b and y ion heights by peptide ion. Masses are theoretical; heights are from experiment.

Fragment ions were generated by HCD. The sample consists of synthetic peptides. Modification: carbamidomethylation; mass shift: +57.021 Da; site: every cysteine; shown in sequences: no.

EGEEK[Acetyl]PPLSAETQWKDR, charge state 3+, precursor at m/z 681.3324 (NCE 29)
175.119	3	y1
187.071	2	b2
316.114	2	b3
445.157	1	b4
560.773	2	y9 2+
604.320	2	y4
615.262	2	b5
617.315	2	y10 2+
665.841	12	y11 2+
714.367	100	y12 2+
732.379	1	y5
799.420	5	y13 2+
833.426	2	y6
1033.506	1	y8
1120.538	4	y9
1330.675	2	y11

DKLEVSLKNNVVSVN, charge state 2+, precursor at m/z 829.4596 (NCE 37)
133.061	100	y1
232.129	35	y2
244.129	85	b2
319.161	9	y3
357.213	68	b3
418.230	3	y4
486.256	54	b4
514.293	4	b9 2+
571.314	17	b10 2+
585.324	54	b5
620.848	10	b11 2+
651.357	5	y12 2+
672.356	15	b6
785.440	25	b7
873.479	4	y8
913.535	9	b8
1027.578	5	b9
1073.595	3	y10
1141.621	12	b10
1240.690	12	b11
1339.758	4	b12
1426.790	2	b13

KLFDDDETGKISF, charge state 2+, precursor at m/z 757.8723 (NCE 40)
166.086	90	y1
242.186	50	b2
253.118	100	y2
389.255	40	b3
494.297	20	y4
504.282	40	b4
619.309	30	b5
734.336	40	b6
863.378	30	b7
964.426	20	b8
1021.447	50	b9
1149.542	10	b10

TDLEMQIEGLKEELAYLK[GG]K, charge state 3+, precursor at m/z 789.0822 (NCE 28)
147.113	6	y1
217.082	45	b2
330.166	25	b3
389.251	13	y2
425.263	2	y6 2+
459.209	24	b4
502.335	12	y3
590.249	6	b5
618.353	13	y9 2+
665.398	22	y4
674.895	4	y10 2+
694.342	2	b12 2+
703.406	20	y11 2+
718.308	7	b6
736.435	24	y5
767.927	30	y12 2+
824.469	40	y13 2+
831.392	6	b7
849.519	10	y6
888.499	44	y14 2+
954.019	100	y15 2+
960.434	3	b8
978.562	7	y7
1017.456	3	b9
1018.540	87	y16 2+
1075.082	68	y17 2+
1107.604	11	y8
1130.540	3	b10
1132.596	14	y18 2+
1235.699	5	y9
1405.805	5	y11
1516.720	2	b13
1534.848	3	y12

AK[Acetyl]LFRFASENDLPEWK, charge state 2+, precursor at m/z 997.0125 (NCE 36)
147.113	10	y1
242.150	20	b2
333.192	49	y2
355.234	11	b3
462.235	2	y3
559.287	26	y4
658.404	7	b5
661.330	5	b11 2+
672.372	5	y5
805.472	2	b6
876.509	8	b7
963.541	3	b8
1092.584	6	b9
1206.627	5	b10
1321.654	100	b11
1434.738	11	b12
1660.833	6	b14

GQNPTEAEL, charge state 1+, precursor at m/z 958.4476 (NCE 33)
132.102	2	y1
186.087	65	b2
261.145	9	y2
300.130	50	b3
332.182	6	y3
397.183	8	b4
461.224	6	y4
498.231	10	b5
627.273	14	b6
659.325	100	y6
698.310	21	b7
773.368	7	y7
827.353	13	b8

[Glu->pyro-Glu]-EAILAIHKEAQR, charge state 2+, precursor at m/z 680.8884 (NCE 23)
175.119	15	y1
374.215	25	y3
384.709	17	y6 2+
409.245	39	b4
441.251	18	y7 2+
476.770	23	y8 2+
480.282	73	b5
503.257	23	y4
533.312	27	y9 2+
593.366	10	b6
631.352	32	y5
730.425	15	b7
768.411	100	y6
858.520	9	b8
881.495	31	y7
952.532	22	y8
987.562	12	b9
1186.658	13	b11

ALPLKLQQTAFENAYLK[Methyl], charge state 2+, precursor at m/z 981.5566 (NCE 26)
161.128	2	y1
274.213	2	y2
282.181	3	b3
395.265	3	b4
437.276	1	y3
523.360	3	b5
622.356	3	y5
636.444	10	b6
751.398	2	y6
764.503	7	b7
784.428	11	y13 2+
840.970	1	y14 2+
889.496	100	y15 2+
892.561	4	b8
898.467	6	y7
946.038	4	y16 2+
969.504	7	y8
993.609	1	b9
1064.646	1	b10
1070.552	12	y9
1198.610	11	y10
1326.669	14	y11
1439.753	18	y12
1567.848	4	y13